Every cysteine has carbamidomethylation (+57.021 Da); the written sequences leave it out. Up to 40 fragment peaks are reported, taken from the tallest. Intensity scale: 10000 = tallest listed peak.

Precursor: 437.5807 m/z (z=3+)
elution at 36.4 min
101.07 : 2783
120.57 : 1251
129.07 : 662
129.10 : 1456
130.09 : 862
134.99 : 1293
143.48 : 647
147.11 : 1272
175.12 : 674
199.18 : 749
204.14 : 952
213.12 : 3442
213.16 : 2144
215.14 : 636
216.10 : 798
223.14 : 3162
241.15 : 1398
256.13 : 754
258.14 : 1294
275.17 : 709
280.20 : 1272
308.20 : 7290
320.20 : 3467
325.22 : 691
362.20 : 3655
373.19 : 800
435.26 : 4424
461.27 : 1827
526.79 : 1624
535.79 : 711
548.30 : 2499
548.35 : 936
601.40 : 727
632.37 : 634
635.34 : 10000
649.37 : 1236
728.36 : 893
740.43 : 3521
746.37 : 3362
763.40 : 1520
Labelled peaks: {"101.07": "Imm-Q", "129.10": "y1-H2O", "130.09": "y1-NH3", "147.11": "y1", "213.16": "a2", "216.10": "QS internal", "223.14": "b2-H2O", "241.15": "b2", "258.14": "y2-NH3", "275.17": "y2", "308.20": "PPL internal", "320.20": "b3-H2O", "362.20": "y3", "373.19": "y7-H2O++", "435.26": "b4", "461.27": "y4", "526.79": "y10-H2O++", "535.79": "y10++", "548.30": "y5", "548.35": "b5", "635.34": "y6", "746.37": "y7-NH3", "763.40": "y7"}
Possible sequences:
1) [+26.0157]-LTPPLQSSVSQK - 0.85
Modified residues: an acetaldehyde adduct on the N-terminus
Theoretical neutral mass: 1309.7242 Da
Precursor mass error: -3.0 ppm
Share of listed intensity explained: 74%
Source protein: Condensin complex subunit dpy-26 (dpy-26, G5EGE9)
Position in protein: 432-443
Residues the ladder does not order: L1-T2

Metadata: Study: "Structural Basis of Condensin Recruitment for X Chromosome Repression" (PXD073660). The specimen is from Caenorhabditis elegans. Conditions of this sample: treatment: BS3 cross-linking; dose: 0.5 mM BS3; extract: in-gel trypsin digest of cross-linked bands. Protease: trypsin. Tandem mass spectra were obtained on Orbitrap Ascend.